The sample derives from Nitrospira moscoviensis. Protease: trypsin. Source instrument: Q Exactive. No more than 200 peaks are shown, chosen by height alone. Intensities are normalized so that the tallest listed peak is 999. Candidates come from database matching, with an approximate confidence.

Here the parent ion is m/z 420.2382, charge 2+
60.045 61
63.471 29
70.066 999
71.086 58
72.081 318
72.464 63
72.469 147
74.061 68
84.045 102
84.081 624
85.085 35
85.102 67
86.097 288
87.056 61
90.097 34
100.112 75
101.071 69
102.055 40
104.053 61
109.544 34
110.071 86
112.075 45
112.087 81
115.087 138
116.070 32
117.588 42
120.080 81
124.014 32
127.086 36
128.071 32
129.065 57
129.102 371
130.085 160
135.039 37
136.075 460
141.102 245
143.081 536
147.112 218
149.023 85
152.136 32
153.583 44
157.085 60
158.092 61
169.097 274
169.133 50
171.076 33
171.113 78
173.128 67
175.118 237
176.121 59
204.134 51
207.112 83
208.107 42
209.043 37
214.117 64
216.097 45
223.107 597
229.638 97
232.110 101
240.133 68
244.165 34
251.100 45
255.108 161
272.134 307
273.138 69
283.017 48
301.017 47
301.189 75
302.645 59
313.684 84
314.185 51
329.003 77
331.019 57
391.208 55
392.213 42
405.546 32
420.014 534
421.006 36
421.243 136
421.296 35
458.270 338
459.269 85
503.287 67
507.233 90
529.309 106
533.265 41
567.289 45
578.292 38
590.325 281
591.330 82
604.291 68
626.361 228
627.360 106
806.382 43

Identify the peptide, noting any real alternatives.
- AAAPAPVSR 0.99

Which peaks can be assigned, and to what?
175.118 y1, 458.270 y4, 229.638 y4++, 529.309 y5, 626.361 y6, 313.684 y6++, 143.081 b2, 214.117 b3, 158.092 y1-NH3, 115.087 a2, 240.133 internal AAP, 60.045 immonium S, 70.066 immonium P, 72.081 immonium V, 112.087 immonium R-NH3, 176.121 y1 isotope, 314.185 y6++ isotope, 459.269 y4 isotope, 627.360 y6 isotope

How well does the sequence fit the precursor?
Theoretical m/z 420.2403; mass error -5.1 ppm.

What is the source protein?
Sec-independent protein translocase protein TatA (tatA, A0A0K2G6Z2), residues 145 to 153.